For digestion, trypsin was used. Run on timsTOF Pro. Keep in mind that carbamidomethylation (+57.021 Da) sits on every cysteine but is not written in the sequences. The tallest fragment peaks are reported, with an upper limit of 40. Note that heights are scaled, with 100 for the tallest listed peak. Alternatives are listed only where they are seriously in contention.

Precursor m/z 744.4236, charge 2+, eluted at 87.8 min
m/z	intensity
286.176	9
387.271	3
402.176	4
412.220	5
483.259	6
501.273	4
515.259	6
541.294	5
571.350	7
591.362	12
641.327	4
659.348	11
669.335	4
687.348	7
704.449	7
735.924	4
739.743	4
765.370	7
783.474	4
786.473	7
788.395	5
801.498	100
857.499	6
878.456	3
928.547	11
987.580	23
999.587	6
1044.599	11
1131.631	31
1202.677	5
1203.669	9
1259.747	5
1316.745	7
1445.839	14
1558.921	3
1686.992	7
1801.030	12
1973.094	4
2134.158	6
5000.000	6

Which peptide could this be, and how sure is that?
TALASGWPIGFLVR - 99%

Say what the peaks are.
b3 at 286.176 | y3 at 387.271 | int ASGW at 402.176 | b6-H2O at 483.259 | b6 at 501.273 | y5 at 591.362 | a7 at 659.348 | b7-H2O at 669.335 | b7 at 687.348 | y6 at 704.449 | y7 at 801.498 | y8 at 987.580 | y9 at 1044.599 | y10 at 1131.631 | y11 at 1202.677

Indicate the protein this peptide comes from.
Uncharacterized protein (EDS130_LOCUS27859, A0A814ZWE2, Adineta ricciae), residues 263 to 276 (not unique: other genes encoding it, 3).